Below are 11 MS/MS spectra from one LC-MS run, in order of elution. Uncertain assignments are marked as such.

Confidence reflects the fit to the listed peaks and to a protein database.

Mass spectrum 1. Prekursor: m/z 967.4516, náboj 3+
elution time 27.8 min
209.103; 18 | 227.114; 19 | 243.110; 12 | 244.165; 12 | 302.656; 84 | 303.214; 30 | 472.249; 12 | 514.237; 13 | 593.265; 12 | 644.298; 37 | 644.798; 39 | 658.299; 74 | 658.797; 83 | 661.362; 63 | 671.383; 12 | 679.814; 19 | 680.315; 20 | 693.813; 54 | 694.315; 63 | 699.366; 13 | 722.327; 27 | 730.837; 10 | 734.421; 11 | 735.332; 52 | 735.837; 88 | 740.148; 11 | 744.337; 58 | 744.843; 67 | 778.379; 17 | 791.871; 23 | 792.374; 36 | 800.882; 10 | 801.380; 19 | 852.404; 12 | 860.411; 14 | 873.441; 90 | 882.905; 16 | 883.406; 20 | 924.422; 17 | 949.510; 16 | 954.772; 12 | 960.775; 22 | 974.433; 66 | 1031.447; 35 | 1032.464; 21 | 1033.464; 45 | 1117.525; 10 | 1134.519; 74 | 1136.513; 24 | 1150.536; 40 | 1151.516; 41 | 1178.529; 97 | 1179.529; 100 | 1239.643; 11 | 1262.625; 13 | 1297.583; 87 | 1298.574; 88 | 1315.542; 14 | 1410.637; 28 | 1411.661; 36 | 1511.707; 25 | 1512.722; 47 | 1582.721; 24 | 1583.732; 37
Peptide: SRVENIC[Carbamidomethyl]DGFHATLYTC[Carbamidomethyl]PDTQEKR as its M+3 isotope (99%)
PTMs: carbamidomethylation on C7 and carbamidomethylation on C17
Elemental formula: C121H189N37O42S2
Matched intensity: 74%
Labelled peaks:
- 303.21: y2
- 661.36: y5
- 873.44: y7
- 1033.46: y8
- 1134.52: y9
- 1297.58: y10
- 1511.71: y12
- 791.87: y13(2+)
- 860.41: y14(2+)
- 472.25: b4
- 699.37: b6
- 974.43: b8
- 1031.45: b9
- 1178.53: b10
- 658.30: b11(2+)
- 693.81: b12(2+)
- 744.34: b13(2+)
- 800.88: b14(2+)
- 227.11: b2-NH3
- 1298.57: b11-NH3
- 735.33: b13-H2O(2+)
- 735.84: b13-NH3(2+)
- 1582.72: b14-H2O
- 1583.73: b14-NH3
- 792.37: b14-NH3(2+)
- 924.42: b16-NH3(2+)
- 671.38: a6
- 1150.54: a10
- 960.78: parent-NH3(3+)
- 209.10: int(HA)
- 658.80: b11(2+)+i
- 694.32: b12(2+)+i
- 744.84: b13(2+)+i
- 801.38: b14(2+)+i
- 1179.53: b10+i
- 1512.72: y12+i

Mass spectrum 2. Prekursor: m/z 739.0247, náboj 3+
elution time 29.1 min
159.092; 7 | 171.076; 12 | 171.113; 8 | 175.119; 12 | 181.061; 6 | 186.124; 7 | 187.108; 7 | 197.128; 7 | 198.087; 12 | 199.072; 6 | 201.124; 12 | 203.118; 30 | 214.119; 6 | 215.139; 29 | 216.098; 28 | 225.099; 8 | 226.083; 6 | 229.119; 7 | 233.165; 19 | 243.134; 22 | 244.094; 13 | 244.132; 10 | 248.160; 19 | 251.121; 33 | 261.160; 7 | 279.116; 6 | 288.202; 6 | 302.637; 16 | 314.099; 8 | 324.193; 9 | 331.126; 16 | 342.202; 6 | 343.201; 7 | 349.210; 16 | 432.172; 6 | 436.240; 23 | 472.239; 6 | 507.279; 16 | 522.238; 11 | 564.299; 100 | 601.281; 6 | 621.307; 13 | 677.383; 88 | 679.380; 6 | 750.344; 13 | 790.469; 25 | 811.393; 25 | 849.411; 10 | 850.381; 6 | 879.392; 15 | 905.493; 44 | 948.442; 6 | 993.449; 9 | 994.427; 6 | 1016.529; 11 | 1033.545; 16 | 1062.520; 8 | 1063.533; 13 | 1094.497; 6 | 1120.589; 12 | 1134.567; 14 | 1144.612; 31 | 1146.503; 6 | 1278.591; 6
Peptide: FMKDVEENTSQDILGASTTK as its M+1 isotope (98%)
PTMs: none
Elemental formula: C93H152N24O36S
Matched intensity: 60%
Labelled peaks:
- 248.16: y2
- 349.21: y3
- 436.24: y4
- 507.28: y5
- 564.30: y6
- 677.38: y7
- 790.47: y8
- 905.49: y9
- 1033.55: y10
- 1120.59: y11
- 279.12: b2
- 522.24: b4
- 621.31: b5
- 750.34: b6
- 879.39: b7
- 1016.53: y10-NH3
- 251.12: a2
- 171.11: int(LG)
- 198.09: int(NT-H2O)
- 201.12: int(VE-CO)
- 216.10: int(NT)
- 226.08: int(EN-H2O)
- 229.12: int(VE)
- 244.09: int(EN)
- 331.13: int(SQD)
- 342.20: int(DIL)
- 343.20: int(KDV)
- 432.17: int(ENTS)
- 472.24: int(KDVE)

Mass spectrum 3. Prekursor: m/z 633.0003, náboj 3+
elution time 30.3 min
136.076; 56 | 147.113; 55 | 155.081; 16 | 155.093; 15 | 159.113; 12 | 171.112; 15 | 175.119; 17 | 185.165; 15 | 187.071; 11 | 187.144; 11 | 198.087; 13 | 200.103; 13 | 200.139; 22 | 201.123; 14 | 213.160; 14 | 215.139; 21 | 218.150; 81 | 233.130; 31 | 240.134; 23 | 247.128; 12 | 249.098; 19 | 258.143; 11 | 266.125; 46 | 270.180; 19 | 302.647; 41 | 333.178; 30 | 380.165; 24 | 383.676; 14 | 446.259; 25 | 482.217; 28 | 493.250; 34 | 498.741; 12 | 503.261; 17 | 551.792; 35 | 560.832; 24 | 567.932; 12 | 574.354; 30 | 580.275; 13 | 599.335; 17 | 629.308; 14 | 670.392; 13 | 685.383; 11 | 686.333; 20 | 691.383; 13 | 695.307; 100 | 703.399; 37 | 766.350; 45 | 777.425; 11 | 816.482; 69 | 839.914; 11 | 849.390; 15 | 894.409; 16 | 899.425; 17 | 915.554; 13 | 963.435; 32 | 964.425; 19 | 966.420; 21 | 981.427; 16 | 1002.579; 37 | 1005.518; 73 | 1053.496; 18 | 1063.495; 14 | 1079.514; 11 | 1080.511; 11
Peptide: HQNLSDAQSVLEKIDAK as its M+1 isotope (99%)
PTMs: none
Elemental formula: C80H134N24O29
Matched intensity: 61%
Labelled peaks:
- 147.11: y1
- 218.15: y2
- 333.18: y3
- 446.26: y4
- 574.35: y5
- 703.40: y6
- 816.48: y7
- 915.55: y8
- 1002.58: y9
- 266.13: b2
- 380.17: b3
- 493.25: b4
- 247.13: b4(2+)
- 580.28: b5
- 695.31: b6
- 766.35: b7
- 383.68: b7(2+)
- 894.41: b8
- 981.43: b9
- 1080.51: b10
- 839.91: b15(2+)
- 200.14: y2-H2O
- 201.12: y2-NH3
- 685.38: y6-H2O
- 249.10: b2-NH3
- 963.44: b9-H2O
- 964.43: b9-NH3
- 482.22: b9-H2O(2+)
- 1063.50: b10-NH3
- 185.17: int(VL-CO)
- 187.07: int(DA)
- 200.10: int(AQ)
- 213.16: int(VL)
- 240.13: int(EK-H2O)
- 258.14: int(EK)

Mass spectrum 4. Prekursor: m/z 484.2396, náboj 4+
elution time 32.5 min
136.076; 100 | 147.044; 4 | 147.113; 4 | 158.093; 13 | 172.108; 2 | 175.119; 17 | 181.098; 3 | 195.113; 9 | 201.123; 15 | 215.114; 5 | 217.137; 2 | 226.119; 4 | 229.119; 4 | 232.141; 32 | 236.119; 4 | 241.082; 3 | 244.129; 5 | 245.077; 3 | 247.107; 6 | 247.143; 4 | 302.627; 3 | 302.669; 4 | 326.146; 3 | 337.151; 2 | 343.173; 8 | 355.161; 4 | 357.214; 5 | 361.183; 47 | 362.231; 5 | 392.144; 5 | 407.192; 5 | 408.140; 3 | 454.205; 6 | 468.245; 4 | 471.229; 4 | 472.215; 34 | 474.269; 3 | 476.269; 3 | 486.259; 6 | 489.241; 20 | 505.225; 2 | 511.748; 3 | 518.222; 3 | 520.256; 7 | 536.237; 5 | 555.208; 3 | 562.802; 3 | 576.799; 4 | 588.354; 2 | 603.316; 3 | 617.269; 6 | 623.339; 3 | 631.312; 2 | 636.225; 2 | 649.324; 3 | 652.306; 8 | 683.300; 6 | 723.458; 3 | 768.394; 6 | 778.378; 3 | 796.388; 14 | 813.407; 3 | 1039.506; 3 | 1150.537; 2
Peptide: KYDEFIKDLEYQEGR as its M+1 isotope (98%)
PTMs: none
Elemental formula: C87H129N21O29
Matched intensity: 79%
Labelled peaks:
- 175.12: y1
- 232.14: y2
- 361.18: y3
- 181.10: y3(2+)
- 489.24: y4
- 652.31: y5
- 505.23: y8(2+)
- 407.19: b3
- 536.24: b4
- 683.30: b5
- 796.39: b6
- 1039.51: b8
- 520.26: b8(2+)
- 576.80: b9(2+)
- 158.09: y1-NH3
- 215.11: y2-NH3
- 343.17: y3-H2O
- 471.23: y4-H2O
- 472.22: y4-NH3
- 236.12: y4-H2O(2+)
- 518.22: b4-H2O
- 778.38: b6-H2O
- 511.75: b8-NH3(2+)
- 768.39: a6
- 201.12: int(DL-CO)
- 229.12: int(DL)
- 244.13: int(KD)
- 245.08: int(DE)
- 357.21: int(IKD)
- 392.14: int(DEF)
- 408.14: int(YDE)
- 486.26: int(KDLE)
- 555.21: int(YDEF)
- 136.08: imm Y

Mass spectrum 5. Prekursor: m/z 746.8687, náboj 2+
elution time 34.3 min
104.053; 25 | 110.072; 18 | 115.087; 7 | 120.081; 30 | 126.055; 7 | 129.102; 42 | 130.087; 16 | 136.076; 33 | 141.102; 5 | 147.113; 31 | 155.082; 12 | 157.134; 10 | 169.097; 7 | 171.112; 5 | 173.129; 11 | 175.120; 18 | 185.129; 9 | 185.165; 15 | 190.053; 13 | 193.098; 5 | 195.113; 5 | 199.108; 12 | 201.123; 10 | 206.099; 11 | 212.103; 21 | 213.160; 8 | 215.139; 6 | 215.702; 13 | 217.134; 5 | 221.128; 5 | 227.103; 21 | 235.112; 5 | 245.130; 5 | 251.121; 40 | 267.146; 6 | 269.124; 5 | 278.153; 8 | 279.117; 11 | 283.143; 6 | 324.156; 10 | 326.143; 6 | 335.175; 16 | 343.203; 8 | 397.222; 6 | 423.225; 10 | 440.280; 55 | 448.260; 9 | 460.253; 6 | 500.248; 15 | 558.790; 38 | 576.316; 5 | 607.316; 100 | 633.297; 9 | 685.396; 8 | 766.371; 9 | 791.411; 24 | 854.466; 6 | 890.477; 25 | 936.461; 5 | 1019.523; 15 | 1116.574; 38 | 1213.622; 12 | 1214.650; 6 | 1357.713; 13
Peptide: MFPPEVSQQLGMK as its M+1 isotope (99%)
PTMs: none
Elemental formula: C66H106N16O19S2
Matched intensity: 57%
Labelled peaks:
- 147.11: y1
- 278.15: y2
- 335.18: y3
- 448.26: y4
- 576.32: y5
- 791.41: y7
- 890.48: y8
- 1019.52: y9
- 1116.57: y10
- 558.79: y10(2+)
- 1213.62: y11
- 607.32: y11(2+)
- 279.12: b2
- 129.10: y1-H2O
- 130.09: y1-NH3
- 251.12: a2
- 171.11: int(LG)
- 195.11: int(PP)
- 199.11: int(PE-CO)
- 217.13: int(FP-CO)
- 227.10: int(PE)
- 245.13: int(FP)
- 324.16: int(PPE)
- 423.23: int(PPEV)
- 104.05: imm M
- 120.08: imm F

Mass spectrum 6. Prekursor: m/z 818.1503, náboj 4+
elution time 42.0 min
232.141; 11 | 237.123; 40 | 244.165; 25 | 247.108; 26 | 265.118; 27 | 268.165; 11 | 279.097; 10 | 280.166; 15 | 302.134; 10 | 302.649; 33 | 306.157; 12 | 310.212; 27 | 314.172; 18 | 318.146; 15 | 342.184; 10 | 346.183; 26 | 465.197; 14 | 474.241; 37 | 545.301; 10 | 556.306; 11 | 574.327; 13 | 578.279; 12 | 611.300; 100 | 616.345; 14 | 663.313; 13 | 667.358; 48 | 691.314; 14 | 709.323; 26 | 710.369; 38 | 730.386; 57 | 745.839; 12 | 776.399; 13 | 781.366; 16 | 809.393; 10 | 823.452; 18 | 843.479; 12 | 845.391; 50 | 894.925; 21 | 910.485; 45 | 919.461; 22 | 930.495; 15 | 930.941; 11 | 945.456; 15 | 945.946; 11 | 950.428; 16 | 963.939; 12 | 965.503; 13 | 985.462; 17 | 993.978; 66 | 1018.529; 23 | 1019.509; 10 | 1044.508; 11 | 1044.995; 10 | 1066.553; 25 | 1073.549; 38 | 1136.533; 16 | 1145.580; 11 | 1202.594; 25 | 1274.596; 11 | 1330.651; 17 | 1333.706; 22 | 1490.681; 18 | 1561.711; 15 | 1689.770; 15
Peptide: YTAELMPLVYTPTVGAAC[Carbamidomethyl]QEYSLVHQNGR as its M+1 isotope (99%)
PTMs: carbamidomethylation on C18
Elemental formula: C144H222N38O45S2
Matched intensity: 66%
Labelled peaks:
- 232.14: y2
- 346.18: y3
- 474.24: y4
- 611.30: y5
- 306.16: y5(2+)
- 710.37: y6
- 823.45: y7
- 910.49: y8
- 1073.55: y9
- 1202.59: y10
- 1330.65: y11
- 1490.68: y12
- 745.84: y12(2+)
- 1561.71: y13
- 781.37: y13(2+)
- 1689.77: y15
- 845.39: y15(2+)
- 894.93: y16(2+)
- 945.46: y17(2+)
- 993.98: y18(2+)
- 1044.51: y19(2+)
- 265.12: b2
- 465.20: b4
- 578.28: b5
- 709.32: b6
- 919.46: b8
- 1018.53: b9
- 985.46: y18-NH3(2+)
- 247.11: b2-H2O
- 318.15: b3-H2O
- 691.31: b6-H2O
- 237.12: a2
- 302.13: int(TAE)
- 310.21: int(PLV)
- 314.17: int(AEL)
- 342.18: int(LMP)
- 574.33: int(PLVYT)

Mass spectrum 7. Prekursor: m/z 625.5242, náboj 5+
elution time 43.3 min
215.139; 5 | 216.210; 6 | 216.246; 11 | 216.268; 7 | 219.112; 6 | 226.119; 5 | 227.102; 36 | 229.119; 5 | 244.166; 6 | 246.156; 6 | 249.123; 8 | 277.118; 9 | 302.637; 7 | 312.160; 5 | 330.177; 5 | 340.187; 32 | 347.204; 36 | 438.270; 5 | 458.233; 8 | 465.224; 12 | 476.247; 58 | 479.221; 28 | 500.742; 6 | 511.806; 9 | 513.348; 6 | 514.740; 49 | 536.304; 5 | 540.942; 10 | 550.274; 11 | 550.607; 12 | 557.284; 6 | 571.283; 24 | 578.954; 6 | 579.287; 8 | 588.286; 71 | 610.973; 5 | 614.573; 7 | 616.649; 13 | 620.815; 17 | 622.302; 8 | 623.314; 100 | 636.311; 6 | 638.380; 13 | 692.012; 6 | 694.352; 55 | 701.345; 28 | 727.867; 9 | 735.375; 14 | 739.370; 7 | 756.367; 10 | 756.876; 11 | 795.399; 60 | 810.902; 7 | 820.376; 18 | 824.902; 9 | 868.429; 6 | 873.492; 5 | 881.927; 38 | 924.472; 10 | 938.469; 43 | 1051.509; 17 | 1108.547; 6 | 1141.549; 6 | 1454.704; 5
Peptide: RVEAFGC[Carbamidomethyl]HAIVVDGHNIPELLTAFETAR as its M+1 isotope (99%)
PTMs: carbamidomethylation on C7
Elemental formula: C138H216N40O41S
Matched intensity: 77%
Labelled peaks:
- 246.16: y2
- 347.20: y3
- 476.25: y4
- 623.31: y5
- 312.16: y5(2+)
- 694.35: y6
- 795.40: y7
- 820.38: b7
- 479.22: b8(2+)
- 514.74: b9(2+)
- 1141.55: b10
- 571.28: b10(2+)
- 620.82: b11(2+)
- 727.87: b13(2+)
- 756.37: b14(2+)
- 824.90: b15(2+)
- 550.27: b15(3+)
- 881.93: b16(2+)
- 588.29: b16(3+)
- 938.47: b17(2+)
- 1051.51: b19(2+)
- 701.35: b19(3+)
- 330.18: y3-NH3
- 458.23: y4-H2O
- 215.14: int(LT)
- 219.11: int(AF)
- 227.10: int(PE)
- 229.12: int(VE)
- 249.12: int(FE-CO)
- 277.12: int(FE)
- 340.19: int(IPE)
- 550.61: b15(3+)+i

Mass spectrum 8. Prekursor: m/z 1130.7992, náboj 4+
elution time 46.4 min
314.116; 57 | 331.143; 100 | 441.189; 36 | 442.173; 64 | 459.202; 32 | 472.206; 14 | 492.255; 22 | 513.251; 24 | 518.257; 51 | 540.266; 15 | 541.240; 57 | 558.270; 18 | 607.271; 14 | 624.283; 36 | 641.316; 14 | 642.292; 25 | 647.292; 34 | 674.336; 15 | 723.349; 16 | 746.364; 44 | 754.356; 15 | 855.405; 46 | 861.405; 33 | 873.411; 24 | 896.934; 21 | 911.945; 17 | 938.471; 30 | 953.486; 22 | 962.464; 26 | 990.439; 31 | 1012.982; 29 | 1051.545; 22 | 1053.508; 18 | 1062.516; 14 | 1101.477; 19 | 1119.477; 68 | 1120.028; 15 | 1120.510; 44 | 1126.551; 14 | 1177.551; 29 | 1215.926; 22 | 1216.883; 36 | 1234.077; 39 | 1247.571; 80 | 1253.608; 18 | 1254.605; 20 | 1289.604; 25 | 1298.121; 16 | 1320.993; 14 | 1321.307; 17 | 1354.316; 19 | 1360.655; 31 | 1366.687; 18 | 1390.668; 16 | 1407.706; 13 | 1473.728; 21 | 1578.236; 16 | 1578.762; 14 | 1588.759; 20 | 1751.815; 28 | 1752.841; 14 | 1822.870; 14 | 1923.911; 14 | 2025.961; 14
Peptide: QAMQVTVDPEHKFDLAIQLDDVTTAYDLIKEEDVEGNEAK as its M+2 isotope (50%); else QAMQVTVDPEHKFDLAIQ[Deamidated]LDDVTTAYDLIKEEDVEGNEAK as its M+1 isotope (50%)
Labelled peaks for the leading candidate:
- 518.26: y5
- 647.29: y6
- 746.36: y7
- 861.41: y8
- 990.44: y9
- 1119.48: y10
- 1247.57: y11
- 624.28: y11(2+)
- 1360.66: y12
- 1473.73: y13
- 1588.76: y14
- 1751.82: y15
- 1822.87: y16
- 911.95: y16(2+)
- 1923.91: y17
- 962.46: y17(2+)
- 1012.98: y18(2+)
- 1062.52: y19(2+)
- 1120.03: y20(2+)
- 1177.55: y21(2+)
- 1234.08: y22(2+)
- 1215.93: y32(3+)
- 1320.99: y35(3+)
- 331.14: b3
- 459.20: b4
- 558.27: b5
- 873.41: b8
- 1298.12: b23(2+)
- 1053.51: b28(3+)
- 1101.48: y10-H2O
- 314.12: b3-NH3
- 441.19: b4-H2O
- 442.17: b4-NH3
- 540.27: b5-H2O
- 541.24: b5-NH3
- 641.32: b6-H2O
- 642.29: b6-NH3
- 855.41: b8-H2O
- 896.93: b16-H2O(2+)
- 953.49: b17-H2O(2+)
- 1289.60: b23-NH3(2+)
- 492.26: int(PEHK)

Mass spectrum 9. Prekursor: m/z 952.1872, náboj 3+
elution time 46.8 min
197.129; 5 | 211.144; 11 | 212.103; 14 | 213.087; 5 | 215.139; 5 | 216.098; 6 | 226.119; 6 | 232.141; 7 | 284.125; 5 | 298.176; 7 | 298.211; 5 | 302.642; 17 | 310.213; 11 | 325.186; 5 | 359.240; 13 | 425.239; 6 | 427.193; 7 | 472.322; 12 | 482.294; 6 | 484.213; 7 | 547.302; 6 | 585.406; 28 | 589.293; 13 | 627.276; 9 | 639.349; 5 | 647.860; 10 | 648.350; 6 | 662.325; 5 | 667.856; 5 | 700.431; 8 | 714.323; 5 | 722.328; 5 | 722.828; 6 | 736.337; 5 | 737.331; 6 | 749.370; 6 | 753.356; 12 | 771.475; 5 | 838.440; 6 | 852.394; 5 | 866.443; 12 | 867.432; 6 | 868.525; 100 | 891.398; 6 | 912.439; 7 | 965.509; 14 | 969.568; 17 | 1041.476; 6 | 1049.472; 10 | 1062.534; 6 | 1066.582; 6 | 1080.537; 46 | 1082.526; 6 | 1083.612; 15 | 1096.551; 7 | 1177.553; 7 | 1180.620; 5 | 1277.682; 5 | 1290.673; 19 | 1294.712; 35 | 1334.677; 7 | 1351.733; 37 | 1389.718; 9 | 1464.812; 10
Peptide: KYEQGFIVDPIVLGPNNTPADILAIR as its M+1 isotope (99%)
PTMs: none
Elemental formula: C131H209N33O38
Matched intensity: 74%
Labelled peaks:
- 359.24: y3
- 472.32: y4
- 585.41: y5
- 700.43: y6
- 771.48: y7
- 868.53: y8
- 969.57: y9
- 1083.61: y10
- 1294.71: y12
- 647.86: y12(2+)
- 1351.73: y13
- 1464.81: y14
- 753.36: b6
- 866.44: b7
- 965.51: b8
- 1080.54: b9
- 589.29: b10(2+)
- 1290.67: b11
- 1389.72: b12
- 1066.58: y10-NH3
- 1180.62: y11-NH3
- 1277.68: y12-NH3
- 639.35: y12-NH3(2+)
- 667.86: y13-NH3(2+)
- 736.34: b6-NH3
- 1062.53: b9-H2O
- 838.44: a7
- 211.14: int(PI)
- 212.10: int(PN)
- 213.09: int(DP)
- 216.10: int(NT)
- 284.13: int(PAD)
- 298.21: int(ILA)
- 310.21: int(PIV)
- 425.24: int(IVDP)
- 427.19: int(PNNT)

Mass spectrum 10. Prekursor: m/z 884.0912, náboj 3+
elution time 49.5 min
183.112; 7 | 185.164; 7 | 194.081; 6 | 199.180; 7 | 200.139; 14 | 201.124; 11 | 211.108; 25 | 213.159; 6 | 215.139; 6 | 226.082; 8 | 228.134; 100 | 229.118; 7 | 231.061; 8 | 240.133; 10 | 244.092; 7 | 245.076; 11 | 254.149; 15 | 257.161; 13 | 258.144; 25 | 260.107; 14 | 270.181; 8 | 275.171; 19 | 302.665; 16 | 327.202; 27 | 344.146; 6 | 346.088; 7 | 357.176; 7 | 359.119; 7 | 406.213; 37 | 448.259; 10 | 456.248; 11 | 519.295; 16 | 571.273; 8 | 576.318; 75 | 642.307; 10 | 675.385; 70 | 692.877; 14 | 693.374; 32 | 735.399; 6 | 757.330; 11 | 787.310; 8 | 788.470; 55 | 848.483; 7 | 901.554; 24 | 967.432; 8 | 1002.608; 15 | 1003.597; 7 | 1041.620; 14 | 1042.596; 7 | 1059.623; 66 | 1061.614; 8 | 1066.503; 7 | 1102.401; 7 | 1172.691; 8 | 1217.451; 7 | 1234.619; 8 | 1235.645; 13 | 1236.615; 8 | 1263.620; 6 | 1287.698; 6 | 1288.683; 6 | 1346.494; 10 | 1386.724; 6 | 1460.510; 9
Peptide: VQVEDADDDDDENLGTLIVGLM[Oxidation]QK as its M+2 isotope (85%)
PTMs: oxidation on M22
Elemental formula: C109H178N28O46S
Matched intensity: 32%
Labelled peaks:
- 275.17: y2
- 228.13: b2
- 327.20: b3
- 456.25: b4
- 571.27: b5
- 642.31: b6
- 757.33: b7
- 1102.40: b10
- 1217.45: b11
- 1346.49: b12
- 1460.51: b13
- 257.16: y2-H2O
- 258.14: y2-NH3
- 211.11: b2-NH3
- 200.14: a2
- 270.18: int(IVG)
- 344.15: int(VED)
- 346.09: int(DDD)
- 357.18: int(QVE)
- 359.12: int(DEN)

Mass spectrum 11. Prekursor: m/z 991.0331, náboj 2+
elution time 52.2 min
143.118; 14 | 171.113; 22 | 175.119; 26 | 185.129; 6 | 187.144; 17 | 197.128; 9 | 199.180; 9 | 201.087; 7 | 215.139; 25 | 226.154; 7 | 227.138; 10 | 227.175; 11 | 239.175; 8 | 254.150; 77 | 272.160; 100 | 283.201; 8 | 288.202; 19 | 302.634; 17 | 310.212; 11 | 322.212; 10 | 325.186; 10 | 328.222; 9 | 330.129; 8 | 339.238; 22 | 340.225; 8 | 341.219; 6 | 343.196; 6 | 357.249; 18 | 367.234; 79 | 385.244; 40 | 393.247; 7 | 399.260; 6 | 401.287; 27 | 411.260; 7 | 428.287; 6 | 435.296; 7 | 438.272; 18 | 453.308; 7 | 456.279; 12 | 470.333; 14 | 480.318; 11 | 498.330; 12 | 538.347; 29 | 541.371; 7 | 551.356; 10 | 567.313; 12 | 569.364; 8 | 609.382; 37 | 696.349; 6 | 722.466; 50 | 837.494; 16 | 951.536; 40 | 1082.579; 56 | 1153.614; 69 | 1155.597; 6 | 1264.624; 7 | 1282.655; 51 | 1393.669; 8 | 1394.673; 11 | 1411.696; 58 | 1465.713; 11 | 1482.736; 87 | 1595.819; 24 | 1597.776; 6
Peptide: GLTLLAEEAMNDIAHLLR as its M+1 isotope (99%)
PTMs: none
Elemental formula: C86H146N24O27S
Matched intensity: 84%
Labelled peaks:
- 175.12: y1
- 288.20: y2
- 401.29: y3
- 538.35: y4
- 609.38: y5
- 722.47: y6
- 837.49: y7
- 951.54: y8
- 1082.58: y9
- 1153.61: y10
- 1282.66: y11
- 1411.70: y12
- 1482.74: y13
- 1595.82: y14
- 171.11: b2
- 272.16: b3
- 385.24: b4
- 498.33: b5
- 569.36: b6
- 1394.67: y12-NH3
- 1465.71: y13-NH3
- 254.15: b3-H2O
- 367.23: b4-H2O
- 480.32: b5-H2O
- 551.36: b6-H2O
- 143.12: a2
- 357.25: a4
- 470.33: a5
- 541.37: a6
- 185.13: int(LA)
- 187.14: int(LT-CO)
- 197.13: int(LT-H2O)
- 199.18: int(LL-CO)
- 201.09: int(AE)
- 215.14: int(LT)
- 227.18: int(LL)
- 310.21: int(LTL-H2O)
- 328.22: int(LTL)
- 330.13: int(AEE)
- 399.26: int(TLLA)

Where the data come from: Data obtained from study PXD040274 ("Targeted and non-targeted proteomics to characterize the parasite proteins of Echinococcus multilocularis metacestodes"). The analysed material came from Echinococcus multilocularis. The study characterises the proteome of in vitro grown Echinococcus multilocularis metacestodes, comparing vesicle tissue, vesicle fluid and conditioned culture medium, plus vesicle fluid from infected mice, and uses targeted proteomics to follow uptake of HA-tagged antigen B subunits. Peptides were generated by digestion with trypsin. The method of fragmentation was HCD.